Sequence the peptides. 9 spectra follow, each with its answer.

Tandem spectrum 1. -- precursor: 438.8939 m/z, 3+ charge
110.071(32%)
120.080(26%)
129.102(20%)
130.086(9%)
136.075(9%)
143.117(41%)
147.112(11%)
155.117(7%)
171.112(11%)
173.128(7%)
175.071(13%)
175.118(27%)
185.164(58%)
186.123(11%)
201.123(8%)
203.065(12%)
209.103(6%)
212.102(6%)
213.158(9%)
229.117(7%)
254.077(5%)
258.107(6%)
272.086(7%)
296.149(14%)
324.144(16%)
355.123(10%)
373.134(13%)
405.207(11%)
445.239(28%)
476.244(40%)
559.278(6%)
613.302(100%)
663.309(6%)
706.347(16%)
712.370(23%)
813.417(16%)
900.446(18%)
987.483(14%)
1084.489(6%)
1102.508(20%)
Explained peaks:
110.07: imm. H
173.13: int TV-CO
175.07: int SS
175.12: y1
185.16: a2
201.12: int TV
203.07: int DS
209.10: int HA
213.16: b2
229.12: int LD
405.21: y3
476.24: y4
613.30: y5
712.37: y6
813.42: y7
900.45: y8
987.48: y9
1084.49: y10-H2O
1102.51: y10
Best match: VLDSSTVHATER
Confidence: very strong
Could also be: nothing close
Calculated mass: 1313.6575 Da; Error: +1.8 ppm; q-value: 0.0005; From protein: Coatomer subunit gamma (DASC09_059120, A0AAV5QUP4); Order not fixed by the main ion series: V1-L2, T10-E11

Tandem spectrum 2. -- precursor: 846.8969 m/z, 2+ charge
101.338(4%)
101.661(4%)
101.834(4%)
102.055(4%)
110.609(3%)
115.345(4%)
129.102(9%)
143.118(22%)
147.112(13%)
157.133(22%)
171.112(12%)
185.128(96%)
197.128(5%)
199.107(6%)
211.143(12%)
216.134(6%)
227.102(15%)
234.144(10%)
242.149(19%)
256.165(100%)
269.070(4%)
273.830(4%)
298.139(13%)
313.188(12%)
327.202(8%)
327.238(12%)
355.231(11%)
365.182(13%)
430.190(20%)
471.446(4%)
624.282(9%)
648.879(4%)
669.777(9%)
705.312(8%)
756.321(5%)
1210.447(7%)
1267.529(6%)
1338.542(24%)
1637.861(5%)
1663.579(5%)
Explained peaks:
129.10: y1-H2O
143.12: int AV-CO
147.11: y1
157.13: a2
171.11: int AV
185.13: b2
216.13: y2-H2O
234.14: y2
242.15: int AAV
256.17: b3
313.19: int AAVA
327.24: a4
355.23: b4
365.18: y3
624.28: y5
669.78: y12^2+
1267.53: y11
1338.54: y12
Best match: LAAVAGTSTC[Carbamidomethyl]HC[Carbamidomethyl]VMSK
Confidence: very strong
Could also be: nothing close
Calculated mass: 1691.7793 Da; Error: -0.1 ppm; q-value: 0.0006; From protein: Phosphotransferase (DASC09_027840, A0AAV5QLZ2); Order not fixed by the main ion series: L1-A2, G6-H11, C12-V13

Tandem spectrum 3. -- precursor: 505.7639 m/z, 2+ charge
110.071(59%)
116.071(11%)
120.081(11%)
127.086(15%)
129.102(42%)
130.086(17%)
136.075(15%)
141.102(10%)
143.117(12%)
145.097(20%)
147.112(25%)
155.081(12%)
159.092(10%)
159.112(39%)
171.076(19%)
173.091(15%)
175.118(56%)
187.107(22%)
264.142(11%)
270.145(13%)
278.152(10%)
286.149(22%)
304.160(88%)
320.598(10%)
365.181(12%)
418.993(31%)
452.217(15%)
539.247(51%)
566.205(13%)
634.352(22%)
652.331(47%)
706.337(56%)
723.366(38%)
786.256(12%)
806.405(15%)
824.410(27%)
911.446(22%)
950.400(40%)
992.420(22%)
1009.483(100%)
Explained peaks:
129.10: y1-H2O
130.09: y1-NH3
147.11: y1
159.11: a2
187.11: b2
270.15: b3-H2O
278.15: y2
365.18: y3
452.22: y4
539.25: y5
652.33: y6
706.34: y7-NH3
723.37: y7
806.41: y8-H2O
824.41: y8
911.45: y9
Best match: VSTALSSSMK
Confidence: very strong
Could also be: nothing close
Calculated mass: 1009.5114 Da; Error: +1.8 ppm; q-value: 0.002; From protein: Pyrimidine-specific carbamoyl phosphate synthase-aspartate carbamoyl transferase (DASC09_030610, A0AAV5QM84); Order not fixed by the main ion series: none

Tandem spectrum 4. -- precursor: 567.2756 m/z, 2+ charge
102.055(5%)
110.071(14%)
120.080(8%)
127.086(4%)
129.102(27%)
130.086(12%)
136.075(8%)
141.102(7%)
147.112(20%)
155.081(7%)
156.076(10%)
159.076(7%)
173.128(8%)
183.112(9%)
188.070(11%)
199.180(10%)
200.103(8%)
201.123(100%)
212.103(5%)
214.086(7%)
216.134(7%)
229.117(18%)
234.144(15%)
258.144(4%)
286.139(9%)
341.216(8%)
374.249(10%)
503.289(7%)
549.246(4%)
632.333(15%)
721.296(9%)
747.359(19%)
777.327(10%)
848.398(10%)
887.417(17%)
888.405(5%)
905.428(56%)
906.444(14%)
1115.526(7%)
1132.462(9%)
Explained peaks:
102.06: imm. E
129.10: y1-H2O
130.09: y1-NH3
147.11: y1
159.08: int GT
201.12: a2
229.12: b2
258.14: a3
286.14: b3
374.25: y3
503.29: y4
632.33: y5
747.36: y6
848.40: y7
887.42: y8-H2O
888.41: y8-NH3
905.43: y8
Best match: DLGTDEEARK
Confidence: very strong
Could also be: nothing close
Calculated mass: 1132.5360 Da; Error: +0.5 ppm; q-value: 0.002; From protein: Aip5 protein (DASC09_038200, A0AAV5QPL0); Order not fixed by the main ion series: D1-L2, A8-R9

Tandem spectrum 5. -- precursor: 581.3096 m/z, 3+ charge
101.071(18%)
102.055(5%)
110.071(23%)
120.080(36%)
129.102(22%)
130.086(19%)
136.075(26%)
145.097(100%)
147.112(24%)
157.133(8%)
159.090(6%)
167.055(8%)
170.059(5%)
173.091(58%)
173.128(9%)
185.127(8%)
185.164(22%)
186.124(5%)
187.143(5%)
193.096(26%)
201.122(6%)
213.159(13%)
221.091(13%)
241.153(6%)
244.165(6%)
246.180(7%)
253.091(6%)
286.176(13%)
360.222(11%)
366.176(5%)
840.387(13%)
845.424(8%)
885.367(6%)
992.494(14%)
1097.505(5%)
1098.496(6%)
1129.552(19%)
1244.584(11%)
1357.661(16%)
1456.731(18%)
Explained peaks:
102.06: imm. E
110.07: imm. H
120.08: imm. F
129.10: y1-H2O
130.09: y1-NH3
145.10: a2
147.11: y1
157.13: int AL-CO
173.09: b2
185.13: int AL
185.16: int LV-CO
213.16: int LV
246.18: y2
253.09: int DH
286.18: b3
360.22: y3
366.18: int LDH
845.42: y7
992.49: y8
1129.55: y9
1244.58: y10
1357.66: y11
1456.73: y12
Best match: TALVLDHFNEEINVK
Confidence: very strong
Could also be: nothing close
Calculated mass: 1740.9046 Da; Error: +1.3 ppm; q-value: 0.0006; From protein: Nicotinamide-nucleotide adenylyltransferase (DASC09_042590, A0AAV5QQE9); Order not fixed by the main ion series: T1-A2, N9-I12

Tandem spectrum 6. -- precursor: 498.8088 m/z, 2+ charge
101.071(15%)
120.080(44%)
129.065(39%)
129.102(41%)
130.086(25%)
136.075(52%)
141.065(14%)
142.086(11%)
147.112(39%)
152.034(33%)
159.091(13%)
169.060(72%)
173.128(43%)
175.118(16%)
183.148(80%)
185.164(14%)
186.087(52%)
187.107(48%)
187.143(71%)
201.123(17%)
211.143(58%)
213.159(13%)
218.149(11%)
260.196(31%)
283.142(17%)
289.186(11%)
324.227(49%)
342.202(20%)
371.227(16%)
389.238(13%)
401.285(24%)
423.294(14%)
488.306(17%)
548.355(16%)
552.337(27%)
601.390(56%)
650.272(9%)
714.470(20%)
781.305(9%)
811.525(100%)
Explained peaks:
101.07: imm. Q
129.10: y1-H2O
130.09: y1-NH3
147.11: y1
169.06: b2-NH3
186.09: b2
260.20: y2
283.14: b3
324.23: int PIL
342.20: int LVE
371.23: y3-H2O
389.24: y3
423.29: int PILV
488.31: y4
552.34: int PILVE
601.39: y5
714.47: y6
811.53: y7
Best match: GQPILVELK
Confidence: very strong
Could also be: nothing close
Calculated mass: 995.6015 Da; Error: +1.5 ppm; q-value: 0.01; From protein: LSM complex subunit LSM4 (LSM4, A0AAV5QVK3); Order not fixed by the main ion series: G1-Q2

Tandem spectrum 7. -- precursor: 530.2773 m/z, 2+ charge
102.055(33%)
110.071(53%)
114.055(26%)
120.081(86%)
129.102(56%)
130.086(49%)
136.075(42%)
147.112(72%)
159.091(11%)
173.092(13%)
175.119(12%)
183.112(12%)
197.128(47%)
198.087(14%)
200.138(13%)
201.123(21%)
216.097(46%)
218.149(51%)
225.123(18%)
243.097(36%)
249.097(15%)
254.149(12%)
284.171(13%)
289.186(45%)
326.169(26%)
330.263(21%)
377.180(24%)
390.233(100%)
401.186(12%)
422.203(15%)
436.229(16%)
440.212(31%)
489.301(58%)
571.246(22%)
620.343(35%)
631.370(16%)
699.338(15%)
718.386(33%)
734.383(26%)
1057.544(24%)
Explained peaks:
129.10: y1-H2O
130.09: y1-NH3
147.11: y1
173.09: int TA
197.13: a2
198.09: int TN-H2O
200.14: y2-H2O
201.12: y2-NH3
216.10: int TN
218.15: y2
225.12: b2
289.19: y3
326.17: b3
390.23: y4
422.20: b4-H2O
440.21: b4
489.30: y5
571.25: b5
620.34: y6
734.38: y7
Best match: [Gln->pyro-Glu]-QLTNMVTAAK
Confidence: very strong
Could also be: nothing close
Calculated mass: 1058.5430 Da; Error: -2.8 ppm; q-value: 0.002; From protein: 5-methyltetrahydropteroyltriglutamate--homocysteine S-methyltransferase (DASC09_046730, A0AAV5QT74); Order not fixed by the main ion series: Q1-L2

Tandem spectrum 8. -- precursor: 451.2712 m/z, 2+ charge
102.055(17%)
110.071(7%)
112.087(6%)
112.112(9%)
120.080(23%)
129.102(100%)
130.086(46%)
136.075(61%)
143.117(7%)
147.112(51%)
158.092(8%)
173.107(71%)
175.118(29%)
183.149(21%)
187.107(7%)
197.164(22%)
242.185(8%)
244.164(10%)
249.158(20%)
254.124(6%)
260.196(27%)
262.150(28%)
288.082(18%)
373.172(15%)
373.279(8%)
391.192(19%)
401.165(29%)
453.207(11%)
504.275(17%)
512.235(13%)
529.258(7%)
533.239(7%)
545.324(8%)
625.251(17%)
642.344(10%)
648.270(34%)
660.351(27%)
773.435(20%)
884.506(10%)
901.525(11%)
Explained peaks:
129.10: y1-H2O
130.09: y1-NH3
147.11: y1
242.19: b2
260.20: y2
288.08: int DGD
373.28: y3
401.17: int IDGD
512.24: b5-NH3
529.26: b5
545.32: y5
642.34: b6
660.35: y6
773.44: y7
901.53: parent
Best match: KIDGDLLK
Confidence: very strong
Could also be: nothing close
Calculated mass: 900.5280 Da; Error: -0.2 ppm; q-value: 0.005; From protein: Fatty acid synthase subunit beta (DASC09_062620, A0AAV5QXV4); Order not fixed by the main ion series: G4-D5

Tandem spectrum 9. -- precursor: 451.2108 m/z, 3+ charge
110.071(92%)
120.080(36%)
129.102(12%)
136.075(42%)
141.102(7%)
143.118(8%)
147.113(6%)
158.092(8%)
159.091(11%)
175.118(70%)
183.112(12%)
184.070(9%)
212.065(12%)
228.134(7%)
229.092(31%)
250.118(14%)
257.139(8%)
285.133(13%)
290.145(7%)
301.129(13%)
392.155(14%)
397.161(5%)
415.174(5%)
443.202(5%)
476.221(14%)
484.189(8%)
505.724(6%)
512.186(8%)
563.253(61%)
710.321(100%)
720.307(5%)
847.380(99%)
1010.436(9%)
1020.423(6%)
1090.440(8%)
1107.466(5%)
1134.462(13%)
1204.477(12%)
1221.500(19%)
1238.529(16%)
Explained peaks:
110.07: imm. H
120.08: imm. F
136.08: imm. Y
158.09: y1-NH3
159.09: imm. W
175.12: y1
228.13: b2
229.09: int NN
257.14: int HF-CO
285.13: int HF
290.15: y2
301.13: int YH
392.16: int NNY
476.22: y3
505.72: y7^2+
563.25: y4
710.32: y5
847.38: y6
1010.44: y7
1107.47: y8-NH3
1221.50: y9-NH3
1238.53: y9
Best match: INNYHFSWDR
Confidence: very strong
Could also be: nothing close
Calculated mass: 1350.6105 Da; Error: +0.0 ppm; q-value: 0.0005; From protein: arginine--tRNA ligase (DASC09_018230, A0AAV5QK22); Order not fixed by the main ion series: none

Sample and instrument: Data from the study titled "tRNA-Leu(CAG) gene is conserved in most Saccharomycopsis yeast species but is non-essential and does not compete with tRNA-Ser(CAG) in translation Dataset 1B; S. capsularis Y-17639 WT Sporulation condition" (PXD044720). The biological source of the sample is Saccharomycopsis capsularis. Cells from YM agar (25 °C, 24 days) lysed and digested with LysC/trypsin using Preomics iST kit, with or without iST fractionation; C18 nanoLC, 60 or 180 min gradient, Q Exactive DDA top-12 HCD. Proteolytic enzyme: trypsin. The instrument in this experiment was Q Exactive. Charge deconvolution was applied to those fragments whose charge was readable.